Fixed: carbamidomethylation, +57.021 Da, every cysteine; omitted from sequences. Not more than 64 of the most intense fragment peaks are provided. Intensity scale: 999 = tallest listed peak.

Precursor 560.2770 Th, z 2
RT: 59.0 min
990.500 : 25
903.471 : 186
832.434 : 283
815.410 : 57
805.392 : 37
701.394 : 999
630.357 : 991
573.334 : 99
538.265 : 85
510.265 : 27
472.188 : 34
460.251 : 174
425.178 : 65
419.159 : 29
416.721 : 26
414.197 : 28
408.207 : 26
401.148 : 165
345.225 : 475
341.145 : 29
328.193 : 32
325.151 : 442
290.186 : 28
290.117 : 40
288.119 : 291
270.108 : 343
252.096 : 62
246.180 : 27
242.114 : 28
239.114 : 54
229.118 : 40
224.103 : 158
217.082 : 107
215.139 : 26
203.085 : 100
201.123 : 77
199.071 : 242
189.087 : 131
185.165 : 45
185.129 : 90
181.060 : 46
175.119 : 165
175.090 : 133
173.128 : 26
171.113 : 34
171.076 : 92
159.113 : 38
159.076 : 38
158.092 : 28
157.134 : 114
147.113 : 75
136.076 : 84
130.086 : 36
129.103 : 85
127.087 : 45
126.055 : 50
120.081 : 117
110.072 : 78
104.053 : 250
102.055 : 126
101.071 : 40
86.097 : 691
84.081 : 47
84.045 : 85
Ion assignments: {"175.119": "y1", "345.225": "y3", "460.251": "y4", "573.334": "y5", "630.357": "y6", "701.394": "y7", "832.434": "y8", "416.721": "y8^2", "903.471": "y9", "990.500": "y10", "217.082": "b2", "288.119": "b3", "419.159": "b4", "158.092": "y1-17", "815.410": "y8-17", "408.207": "y8-17^2", "199.071": "b2-18", "270.108": "b3-18", "401.148": "b4-18", "472.188": "b5-18", "102.055": "a1", "189.087": "a2", "159.076": "int. SA", "171.113": "int. GL", "175.090": "int. AM-28", "201.123": "int. LD-28", "203.085": "int. AM", "229.118": "int. LD", "290.117": "int. SAM", "84.045": "imm(E-18)", "86.097": "imm(L/I)", "104.053": "imm(M)"}
Best candidate: ESAMAGLDGLR, probability 99%
Calculated monoisotopic mass: 1118.5390 Da
Error: +0.4 ppm
Bond coverage: 9 of 10
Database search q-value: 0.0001
Protein match: Uncharacterized protein (GL50803_0017249, A8BAF5)
Precursor neutral mass: 1118.539 Da
Order not shown by the fragments: G9-L10

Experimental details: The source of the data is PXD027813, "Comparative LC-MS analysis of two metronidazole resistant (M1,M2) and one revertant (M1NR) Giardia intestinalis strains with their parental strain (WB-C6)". The analysed material came from Giardia lamblia ATCC 50803. Trophozoites grown to 80% confluence in TYI-S-33, PBS-washed pellets lysed in octyl glucopyranoside/6 M urea, reduced, alkylated, on-filter trypsin digest; label-free 150 min C18 reversed-phase gradient on Q Exactive Plus Orbitrap. The sample: material: trophozoite cells; medium: TYI-S-33; strain: WB-C6; genotype: parental, metronidazole sensitive. Digestion enzyme: trypsin. Fragmentation was carried out by HCD, with Q Exactive Plus as the instrument.